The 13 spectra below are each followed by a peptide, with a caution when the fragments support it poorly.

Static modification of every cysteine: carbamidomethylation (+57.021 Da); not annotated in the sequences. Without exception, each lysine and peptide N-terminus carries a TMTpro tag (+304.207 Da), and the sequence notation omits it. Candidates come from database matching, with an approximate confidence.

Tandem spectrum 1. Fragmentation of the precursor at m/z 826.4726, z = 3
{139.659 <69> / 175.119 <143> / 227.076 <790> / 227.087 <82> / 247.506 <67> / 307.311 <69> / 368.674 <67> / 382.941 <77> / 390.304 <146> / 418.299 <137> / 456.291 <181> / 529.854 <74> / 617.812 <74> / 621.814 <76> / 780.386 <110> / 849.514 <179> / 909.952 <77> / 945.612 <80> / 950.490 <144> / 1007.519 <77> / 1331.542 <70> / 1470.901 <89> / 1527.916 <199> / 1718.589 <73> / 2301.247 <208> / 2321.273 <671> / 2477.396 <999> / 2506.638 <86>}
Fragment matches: 2477.396 precursor | 1527.916 y12 | 456.291 y4 | 849.514 y14²⁺ | 390.304 a1 | 950.490 b6 | 175.119 y1 | 418.299 b1 | 780.386 b4 | 1470.901 y11 | 945.612 y6 | 1007.519 b7 | 529.854 y7²⁺
What it could be: {"LSCDGLGPSDLLGKPLAR": "90%"}
Formula: C96[13C]14H187N25[15N]4O32S
Explained intensity: 50%
From protein: cGMP-dependent 3',5'-cyclic phosphodiesterase (Pde2a, Q01062)
Protein positions: 108-125
Taxon: Rattus norvegicus
Measured neutral mass: 2476.396 Da

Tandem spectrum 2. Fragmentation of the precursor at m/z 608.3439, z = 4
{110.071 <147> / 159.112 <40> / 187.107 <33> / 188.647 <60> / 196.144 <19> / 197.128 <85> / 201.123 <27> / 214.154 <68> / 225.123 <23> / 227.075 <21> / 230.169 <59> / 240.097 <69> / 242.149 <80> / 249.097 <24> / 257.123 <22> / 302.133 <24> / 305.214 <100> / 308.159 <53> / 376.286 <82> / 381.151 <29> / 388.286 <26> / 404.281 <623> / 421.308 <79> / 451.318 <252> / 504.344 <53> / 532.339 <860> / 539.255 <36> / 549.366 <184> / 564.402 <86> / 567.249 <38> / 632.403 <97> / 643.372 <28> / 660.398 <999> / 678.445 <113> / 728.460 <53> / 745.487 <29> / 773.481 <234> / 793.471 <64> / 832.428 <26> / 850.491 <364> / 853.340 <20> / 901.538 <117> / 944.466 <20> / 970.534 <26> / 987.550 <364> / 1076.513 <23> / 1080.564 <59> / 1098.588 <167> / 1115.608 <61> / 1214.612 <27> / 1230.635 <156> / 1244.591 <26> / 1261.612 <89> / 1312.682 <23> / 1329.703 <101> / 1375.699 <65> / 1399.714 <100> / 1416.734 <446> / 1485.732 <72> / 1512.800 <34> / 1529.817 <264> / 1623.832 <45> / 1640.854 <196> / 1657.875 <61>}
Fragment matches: 660.398 b3 | 532.339 b2 | 404.281 b1 | 1416.734 y10 | 850.491 y5 | 987.550 y6 | 1529.817 y11 | 451.318 y1 | 773.481 b4 | 1640.854 y12-NH3 | 1098.588 y7-NH3 | 1230.635 y8 | 110.071 immonium H | 901.538 b5 | 678.445 y3 | 1329.703 y9 | 305.214 tag ion | 1399.714 y10-NH3 | 632.403 a3 | 564.402 y2 | 376.286 a1 | 242.149 internal-QL | 214.154 internal-QL-CO | 793.471 y4 | 1115.608 y7 | 1657.875 y12 | 504.344 a2 | 159.112 internal-SV-CO | 1512.800 y11-NH3 | 187.107 internal-SV | 381.151 internal-DQH | 745.487 a4 | 643.372 b3-NH3 | 201.123 internal-IS | 302.133 internal-SVD | 1312.682 y9-NH3 | 257.123 internal-QQ
What it could be: {"VQQLQISVDQHGDNLK": "99%"}
Formula: C93[13C]14H178N26[15N]4O33
Explained intensity: 83%
Measured neutral mass: 2429.346 Da

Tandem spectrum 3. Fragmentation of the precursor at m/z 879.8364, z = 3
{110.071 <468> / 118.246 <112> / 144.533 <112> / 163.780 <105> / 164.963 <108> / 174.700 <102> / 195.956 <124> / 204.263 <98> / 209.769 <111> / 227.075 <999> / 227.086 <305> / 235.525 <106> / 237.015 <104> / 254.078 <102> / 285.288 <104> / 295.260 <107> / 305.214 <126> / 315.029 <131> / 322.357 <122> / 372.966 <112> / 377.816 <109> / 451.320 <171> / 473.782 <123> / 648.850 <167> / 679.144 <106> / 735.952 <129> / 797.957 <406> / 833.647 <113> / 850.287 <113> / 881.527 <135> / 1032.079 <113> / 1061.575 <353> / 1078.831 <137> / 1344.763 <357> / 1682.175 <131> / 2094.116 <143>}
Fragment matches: 110.071 immonium H | 797.957 b12²⁺ | 1344.763 b10 | 1061.575 b7 | 451.320 y1 | 305.214 tag ion
What it could be: {"ITLDAQDVLAHLVQM[+15.9949]AFK": "60%", "another sequence or form": "40%"}
Measured neutral mass: 2636.487 Da

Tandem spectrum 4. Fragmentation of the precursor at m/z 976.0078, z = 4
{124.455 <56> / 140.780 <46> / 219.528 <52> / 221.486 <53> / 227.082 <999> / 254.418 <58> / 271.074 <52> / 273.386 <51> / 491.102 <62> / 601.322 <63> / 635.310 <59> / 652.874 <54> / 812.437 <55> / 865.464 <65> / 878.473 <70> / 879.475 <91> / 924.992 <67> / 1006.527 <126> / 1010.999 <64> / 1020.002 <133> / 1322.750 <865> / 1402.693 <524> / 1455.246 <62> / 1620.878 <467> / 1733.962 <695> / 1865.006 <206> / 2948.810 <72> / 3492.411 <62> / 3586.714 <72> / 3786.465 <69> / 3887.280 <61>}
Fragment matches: 1322.750 b6 | 1733.962 b10 | 1402.693 y13 | 1620.878 b9 | 1865.006 b11 | 1006.527 y9 | 878.473 y8 | 635.310 internal-PPPNQT | 652.874 b6-H2O²⁺
What it could be: {"NKENLDPSNLMPPPNQTPSPDQPFALSTSR": "60%", "another sequence or form": "40%"}
Measured neutral mass: 3900.002 Da

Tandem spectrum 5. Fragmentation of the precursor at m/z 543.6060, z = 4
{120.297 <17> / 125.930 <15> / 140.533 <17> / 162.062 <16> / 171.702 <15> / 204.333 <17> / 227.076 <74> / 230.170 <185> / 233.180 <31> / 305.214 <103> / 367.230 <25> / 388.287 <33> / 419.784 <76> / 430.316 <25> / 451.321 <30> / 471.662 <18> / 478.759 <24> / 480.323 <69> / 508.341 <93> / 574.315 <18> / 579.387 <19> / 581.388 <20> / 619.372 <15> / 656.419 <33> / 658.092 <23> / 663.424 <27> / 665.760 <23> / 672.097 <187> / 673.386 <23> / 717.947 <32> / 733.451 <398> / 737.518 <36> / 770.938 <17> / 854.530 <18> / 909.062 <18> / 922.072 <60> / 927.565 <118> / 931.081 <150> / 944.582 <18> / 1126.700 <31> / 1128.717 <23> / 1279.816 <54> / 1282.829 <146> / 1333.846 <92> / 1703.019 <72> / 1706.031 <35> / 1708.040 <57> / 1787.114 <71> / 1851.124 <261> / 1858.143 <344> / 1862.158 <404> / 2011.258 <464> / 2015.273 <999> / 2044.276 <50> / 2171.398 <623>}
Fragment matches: 2171.398 precursor | 733.451 y4 | 305.214 tag ion | 508.341 y2 | 1333.846 y7 | 419.784 b2²⁺ | 480.323 b5³⁺ | 737.518 b1 | 717.947 y8²⁺ | 451.321 y1 | 367.230 y4²⁺ | 619.372 y3-NH3
What it could be: {"KTPAKPQGK": "90%"}
Formula: C74[13C]28H175N17[15N]8O24
Explained intensity: 27%
From protein: Heterochromatin protein 1-binding protein 3 (Hp1bp3, Q6P747)
Protein positions: 459-467
Taxon: Rattus norvegicus
Measured neutral mass: 2170.395 Da

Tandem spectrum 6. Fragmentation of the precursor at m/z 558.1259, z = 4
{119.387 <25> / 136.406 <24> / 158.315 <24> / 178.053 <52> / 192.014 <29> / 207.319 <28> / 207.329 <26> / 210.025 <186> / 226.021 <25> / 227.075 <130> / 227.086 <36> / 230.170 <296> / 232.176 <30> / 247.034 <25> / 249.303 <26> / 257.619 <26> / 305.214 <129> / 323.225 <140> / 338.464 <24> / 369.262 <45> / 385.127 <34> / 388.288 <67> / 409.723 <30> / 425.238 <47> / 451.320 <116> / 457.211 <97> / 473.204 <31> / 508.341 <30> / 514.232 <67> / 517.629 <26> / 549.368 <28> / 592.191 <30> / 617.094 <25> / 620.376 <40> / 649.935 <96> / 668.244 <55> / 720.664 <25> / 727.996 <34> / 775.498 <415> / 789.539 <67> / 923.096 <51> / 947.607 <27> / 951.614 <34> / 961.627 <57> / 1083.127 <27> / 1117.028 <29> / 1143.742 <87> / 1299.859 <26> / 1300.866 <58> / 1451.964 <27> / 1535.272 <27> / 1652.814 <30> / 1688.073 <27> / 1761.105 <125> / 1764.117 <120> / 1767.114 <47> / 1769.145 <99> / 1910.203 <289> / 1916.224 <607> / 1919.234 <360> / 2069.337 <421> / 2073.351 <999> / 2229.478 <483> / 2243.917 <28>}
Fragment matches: 2229.478 precursor | 775.498 y4 | 305.214 tag ion | 451.320 y1 | 369.262 b1²⁺ | 727.996 b5²⁺
What it could be: {"KTLAKPNLK": "90%"}
Formula: C78[13C]28H185N17[15N]8O24
Explained intensity: 18%
From protein: Trifunctional enzyme subunit beta, mitochondrial (Hadhb, Q60587)
Protein positions: 45-53
Taxon: Rattus norvegicus
Measured neutral mass: 2228.474 Da

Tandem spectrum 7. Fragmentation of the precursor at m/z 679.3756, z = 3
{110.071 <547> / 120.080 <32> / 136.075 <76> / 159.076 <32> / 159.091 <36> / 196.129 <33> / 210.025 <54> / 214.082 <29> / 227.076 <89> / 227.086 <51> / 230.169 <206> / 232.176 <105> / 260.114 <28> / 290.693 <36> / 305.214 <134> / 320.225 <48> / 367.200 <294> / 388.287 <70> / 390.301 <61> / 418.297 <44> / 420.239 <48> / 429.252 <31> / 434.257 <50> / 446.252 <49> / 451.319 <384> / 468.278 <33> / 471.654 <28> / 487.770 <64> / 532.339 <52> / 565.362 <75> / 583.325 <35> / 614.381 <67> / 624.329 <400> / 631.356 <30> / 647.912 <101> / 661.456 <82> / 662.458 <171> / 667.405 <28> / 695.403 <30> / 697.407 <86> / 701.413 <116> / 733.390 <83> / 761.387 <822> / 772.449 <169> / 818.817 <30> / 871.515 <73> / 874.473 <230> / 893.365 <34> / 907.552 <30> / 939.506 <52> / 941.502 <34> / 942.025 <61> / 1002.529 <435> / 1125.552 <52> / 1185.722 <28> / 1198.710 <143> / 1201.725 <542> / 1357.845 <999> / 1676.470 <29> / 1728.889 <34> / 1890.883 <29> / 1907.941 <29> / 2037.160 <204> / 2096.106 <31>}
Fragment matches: 761.387 b4 | 110.071 immonium H | 1002.529 b6 | 624.329 b3 | 451.319 y1 | 874.473 b5 | 772.449 y4 | 305.214 tag ion | 701.413 y3 | 733.390 a4 | 136.075 immonium Y | 871.515 y5 | 614.381 y2 | 420.239 b1 | 159.076 internal-AS | 120.080 immonium F
What it could be: {"DFGHIQYVASYK": "99%"}
Formula: C83[13C]14H144N18[15N]4O25
Explained intensity: 45%
From protein: Lactadherin (Mfge8, P70490)
Protein positions: 351-362
Taxon: Rattus norvegicus
Measured neutral mass: 2035.105 Da

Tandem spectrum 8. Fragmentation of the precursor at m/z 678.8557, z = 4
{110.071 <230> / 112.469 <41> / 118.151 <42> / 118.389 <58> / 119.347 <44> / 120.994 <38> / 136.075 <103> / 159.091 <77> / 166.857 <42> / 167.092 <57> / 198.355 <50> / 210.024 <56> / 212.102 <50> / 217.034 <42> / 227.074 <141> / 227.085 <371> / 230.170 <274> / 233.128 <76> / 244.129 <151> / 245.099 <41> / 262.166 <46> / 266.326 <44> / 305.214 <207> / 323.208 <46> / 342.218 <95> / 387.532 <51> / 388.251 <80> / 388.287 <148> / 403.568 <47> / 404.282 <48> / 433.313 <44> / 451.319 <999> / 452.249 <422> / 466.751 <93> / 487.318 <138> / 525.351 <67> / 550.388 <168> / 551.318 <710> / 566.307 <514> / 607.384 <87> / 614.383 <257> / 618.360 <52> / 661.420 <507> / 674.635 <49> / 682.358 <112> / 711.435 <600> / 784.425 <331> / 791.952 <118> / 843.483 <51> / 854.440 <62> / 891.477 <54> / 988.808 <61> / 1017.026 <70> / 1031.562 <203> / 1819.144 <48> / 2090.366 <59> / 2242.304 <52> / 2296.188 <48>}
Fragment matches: 451.319 y1 | 551.318 b2 | 711.435 y3 | 452.249 b1 | 614.383 y2 | 110.071 immonium H | 305.214 tag ion | 487.318 b2-CH4SO | 682.358 b3 | 136.075 immonium Y | 618.360 b3-CH4SO | 212.102 internal-PGG
What it could be: {"M[+15.9949]VMPGGIDVHTHFQMPYK": "90%"}
Formula: C110[13C]14H192N26[15N]4O31S3
Explained intensity: 44%
From protein: Dihydropyrimidinase-related protein 3 (Dpysl3, Q62952)
Protein positions: 64-81
Taxon: Rattus norvegicus
Measured neutral mass: 2711.394 Da

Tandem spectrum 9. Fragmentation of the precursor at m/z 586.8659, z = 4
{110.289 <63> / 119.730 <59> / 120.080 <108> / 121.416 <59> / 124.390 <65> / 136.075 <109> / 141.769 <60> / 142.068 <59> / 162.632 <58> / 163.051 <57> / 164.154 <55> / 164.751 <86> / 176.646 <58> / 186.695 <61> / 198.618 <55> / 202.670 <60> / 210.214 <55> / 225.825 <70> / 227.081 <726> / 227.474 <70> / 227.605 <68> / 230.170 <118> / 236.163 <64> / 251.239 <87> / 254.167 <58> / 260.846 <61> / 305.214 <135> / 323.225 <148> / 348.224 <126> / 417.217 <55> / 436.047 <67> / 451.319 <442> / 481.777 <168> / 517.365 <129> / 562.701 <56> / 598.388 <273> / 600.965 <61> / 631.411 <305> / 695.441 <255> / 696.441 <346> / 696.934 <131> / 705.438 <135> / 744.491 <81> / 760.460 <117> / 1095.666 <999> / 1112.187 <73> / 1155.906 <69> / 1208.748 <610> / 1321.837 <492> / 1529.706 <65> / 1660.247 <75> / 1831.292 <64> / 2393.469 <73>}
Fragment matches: 1095.666 b4 | 1208.748 b5 | 1321.837 b6 | 451.319 y1 | 598.388 y2 | 695.441 y3 | 305.214 tag ion | 348.224 y3²⁺ | 120.080 immonium F
What it could be: {"KTQEILSQLPFK": "99%"}
Formula: C90[13C]21H185N19[15N]6O28
Explained intensity: 43%
Measured neutral mass: 2343.434 Da

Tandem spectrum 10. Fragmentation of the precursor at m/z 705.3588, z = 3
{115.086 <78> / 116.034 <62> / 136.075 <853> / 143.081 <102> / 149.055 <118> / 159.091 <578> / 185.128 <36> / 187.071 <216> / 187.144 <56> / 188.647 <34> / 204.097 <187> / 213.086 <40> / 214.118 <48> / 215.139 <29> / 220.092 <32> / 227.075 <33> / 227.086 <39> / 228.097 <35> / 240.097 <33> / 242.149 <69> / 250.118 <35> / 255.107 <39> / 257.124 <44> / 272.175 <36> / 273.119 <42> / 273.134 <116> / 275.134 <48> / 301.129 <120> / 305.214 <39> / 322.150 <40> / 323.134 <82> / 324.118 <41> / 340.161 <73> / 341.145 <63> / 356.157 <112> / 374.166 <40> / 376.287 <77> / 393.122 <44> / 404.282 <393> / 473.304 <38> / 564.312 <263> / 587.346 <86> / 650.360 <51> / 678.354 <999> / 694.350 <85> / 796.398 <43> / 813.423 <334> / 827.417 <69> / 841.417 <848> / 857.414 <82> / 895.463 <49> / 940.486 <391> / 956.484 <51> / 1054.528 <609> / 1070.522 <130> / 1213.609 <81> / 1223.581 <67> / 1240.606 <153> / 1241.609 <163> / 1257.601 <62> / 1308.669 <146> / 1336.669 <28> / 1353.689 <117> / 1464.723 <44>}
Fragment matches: 678.354 b3 | 136.075 immonium Y | 841.417 b4 | 159.091 immonium W | 404.282 b1 | 940.486 b5 | 813.423 a4 | 564.312 b2 | 376.287 a1 | 242.149 internal-IQ | 1223.581 b7-H2O | 116.034 y1-NH3 | 187.144 internal-TI-CO | 650.360 a3 | 214.118 y2-H2O | 1464.723 b9-H2O | 305.214 tag ion | 185.128 internal-IA | 215.139 internal-TI | 1336.669 b8-H2O
What it could be: {"VCNYVDWIQDTIAVN": "80%", "VCNYVDWIQDTIVAN": "5%"}
Two adjacent residues could be the other way round.
Measured neutral mass: 2113.055 Da

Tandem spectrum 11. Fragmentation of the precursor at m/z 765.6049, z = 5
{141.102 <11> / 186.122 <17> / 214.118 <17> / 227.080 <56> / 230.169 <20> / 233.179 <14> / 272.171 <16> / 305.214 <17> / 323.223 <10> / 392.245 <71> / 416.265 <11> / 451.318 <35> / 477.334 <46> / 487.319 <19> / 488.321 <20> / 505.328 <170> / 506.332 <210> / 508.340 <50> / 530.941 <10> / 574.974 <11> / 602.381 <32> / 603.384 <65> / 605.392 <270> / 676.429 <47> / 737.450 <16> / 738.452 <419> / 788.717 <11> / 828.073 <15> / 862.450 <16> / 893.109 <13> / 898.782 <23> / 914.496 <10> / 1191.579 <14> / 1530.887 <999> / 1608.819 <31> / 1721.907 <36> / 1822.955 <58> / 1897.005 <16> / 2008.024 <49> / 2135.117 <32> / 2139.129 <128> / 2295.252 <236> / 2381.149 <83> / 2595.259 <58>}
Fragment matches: 605.392 y3 | 2381.149 b16 | 1822.955 b10 | 508.340 y2 | 2008.024 b12 | 676.429 y4 | 1721.907 b9 | 451.318 y1 | 1608.819 b8 | 305.214 tag ion
What it could be: {"NHKEEM[+15.9949]SQLTGQNSGDVNVEINVAPGK": "90%"}
Formula: C143[13C]21H270N40[15N]6O55S
Explained intensity: 19%
From protein: Keratin, type I cytoskeletal 9 (KRT9, P35527)
Protein positions: 291-317
Taxon: Homo sapiens
Measured neutral mass: 3822.988 Da

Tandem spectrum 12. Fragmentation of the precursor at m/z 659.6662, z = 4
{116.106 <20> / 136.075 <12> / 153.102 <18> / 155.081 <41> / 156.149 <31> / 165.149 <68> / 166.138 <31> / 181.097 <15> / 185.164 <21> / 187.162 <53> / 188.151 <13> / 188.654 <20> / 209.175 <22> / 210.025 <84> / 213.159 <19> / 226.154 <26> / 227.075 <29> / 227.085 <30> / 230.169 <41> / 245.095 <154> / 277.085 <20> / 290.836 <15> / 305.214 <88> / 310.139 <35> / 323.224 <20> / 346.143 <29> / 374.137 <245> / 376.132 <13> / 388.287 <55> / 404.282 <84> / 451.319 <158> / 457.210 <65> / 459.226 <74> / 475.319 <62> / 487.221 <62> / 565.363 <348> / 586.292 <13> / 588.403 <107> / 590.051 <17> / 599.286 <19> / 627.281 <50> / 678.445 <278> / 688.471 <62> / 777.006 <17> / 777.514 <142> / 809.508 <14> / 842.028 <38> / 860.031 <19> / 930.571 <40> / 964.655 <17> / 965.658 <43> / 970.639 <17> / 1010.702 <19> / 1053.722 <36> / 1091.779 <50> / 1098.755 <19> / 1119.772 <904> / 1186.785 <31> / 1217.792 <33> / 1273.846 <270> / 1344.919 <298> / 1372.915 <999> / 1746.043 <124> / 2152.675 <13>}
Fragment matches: 1372.915 b8 | 1119.772 b5 | 565.363 y2 | 1344.919 a8 | 678.445 y3 | 1273.846 b7 | 374.137 internal-PM[+15.9949]E | 451.319 y1 | 245.095 internal-PM[+15.9949] | 777.514 y4 | 1746.043 b11 | 588.403 b3 | 305.214 tag ion | 404.282 b1 | 487.221 internal-PM[+15.9949]EI | 475.319 b2 | 627.281 internal-PGVPM[+15.9949]E | 1091.779 a5 | 155.081 internal-PG | 185.164 internal-IV-CO | 277.085 internal-M[+15.9949]E | 213.159 internal-IV | 586.292 internal-PM[+15.9949]EIV
What it could be: {"VAIVKPGVPM[+15.9949]EIVLNK": "99%"}
Formula: C103[13C]21H214N22[15N]6O30S
Explained intensity: 78%
From protein: Hypoxia up-regulated protein 1 (Hyou1, Q63617)
Protein positions: 47-62
Taxon: Rattus norvegicus
Measured neutral mass: 2634.636 Da

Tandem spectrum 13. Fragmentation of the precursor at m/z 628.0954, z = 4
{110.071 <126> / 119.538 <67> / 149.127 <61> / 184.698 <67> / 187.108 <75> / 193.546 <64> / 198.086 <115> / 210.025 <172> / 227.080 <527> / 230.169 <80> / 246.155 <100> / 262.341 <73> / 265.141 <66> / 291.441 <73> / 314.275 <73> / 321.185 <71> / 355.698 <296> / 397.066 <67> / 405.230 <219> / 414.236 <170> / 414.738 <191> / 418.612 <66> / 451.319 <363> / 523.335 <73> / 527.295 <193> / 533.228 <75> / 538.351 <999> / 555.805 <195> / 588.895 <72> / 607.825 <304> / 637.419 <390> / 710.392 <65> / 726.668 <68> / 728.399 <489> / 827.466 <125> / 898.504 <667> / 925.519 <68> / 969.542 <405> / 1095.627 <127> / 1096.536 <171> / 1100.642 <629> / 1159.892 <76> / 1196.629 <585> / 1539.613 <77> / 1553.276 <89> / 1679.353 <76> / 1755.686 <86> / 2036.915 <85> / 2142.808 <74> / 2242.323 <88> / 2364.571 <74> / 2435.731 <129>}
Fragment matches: 538.351 y2 | 898.504 b6 | 1196.629 b10-H2O | 728.399 b4 | 969.542 b7 | 637.419 y3 | 451.319 y1 | 607.825 b10²⁺ | 355.698 b4-H2O²⁺ | 405.230 b5-H2O²⁺ | 414.236 b5²⁺ | 110.071 immonium H | 827.466 b5 | 187.108 internal-SV | 321.185 b3²⁺ | 710.392 b4-H2O
What it could be: {"AHQSVAATGSPSSTQSAVSK": "90%"}
Formula: C93[13C]14H179N27[15N]4O37
Explained intensity: 55%
From protein: NADH dehydrogenase [ubiquinone] iron-sulfur protein 7, mitochondrial (Ndufs7, A6K8N6)
Protein positions: 28-47
Taxon: Rattus norvegicus
Measured neutral mass: 2508.352 Da

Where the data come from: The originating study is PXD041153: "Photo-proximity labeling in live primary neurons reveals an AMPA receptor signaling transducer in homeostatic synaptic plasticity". Organism: Rattus norvegicus. The enzyme used for digestion was trypsin. Run on Orbitrap Exploris 480. Peaks come from MaxQuant's processed lists, in which most multiply charged fragments are given as 1+.